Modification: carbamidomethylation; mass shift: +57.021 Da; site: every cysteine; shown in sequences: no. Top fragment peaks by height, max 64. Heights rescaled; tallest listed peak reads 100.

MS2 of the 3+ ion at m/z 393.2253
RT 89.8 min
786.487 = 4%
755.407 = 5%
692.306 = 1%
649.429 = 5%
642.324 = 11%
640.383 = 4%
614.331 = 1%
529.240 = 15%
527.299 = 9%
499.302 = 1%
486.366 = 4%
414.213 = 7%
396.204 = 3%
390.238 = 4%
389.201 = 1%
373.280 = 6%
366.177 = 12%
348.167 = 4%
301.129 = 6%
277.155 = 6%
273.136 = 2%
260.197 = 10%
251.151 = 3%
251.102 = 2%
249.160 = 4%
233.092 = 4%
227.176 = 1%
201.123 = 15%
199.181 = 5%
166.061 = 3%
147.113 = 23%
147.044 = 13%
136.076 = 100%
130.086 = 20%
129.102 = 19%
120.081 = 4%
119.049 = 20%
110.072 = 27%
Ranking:
1. YDIHYILIK (confidence 99%)
Modified residues: none
Theoretical neutral mass: 1176.6543 Da
Intensity explained: 77%
Assignments: immonium H = 110.072 | y1-H2O = 129.102 | y1-NH3 = 130.086 | immonium Y = 136.076 | y1 = 147.113 | internal-IL-CO = 199.181 | internal-IL = 227.176 | internal-YI-CO = 249.160 | a2 = 251.102 | internal-IH = 251.151 | y2 = 260.197 | internal-HY-CO = 273.136 | internal-YI = 277.155 | internal-HY = 301.129 | internal-DIH = 366.177 | y3 = 373.280 | internal-YIL = 390.238 | internal-IHY = 414.213 | y4 = 486.366 | internal-IHYI = 527.299 | b4 = 529.240 | y5 = 649.429 | b5 = 692.306 | y6 = 786.487

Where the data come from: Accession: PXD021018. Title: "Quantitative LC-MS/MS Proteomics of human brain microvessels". Sample: Homo sapiens. The protease used was trypsin. Instrument used: Q Exactive HF. Fragmentation used: HCD.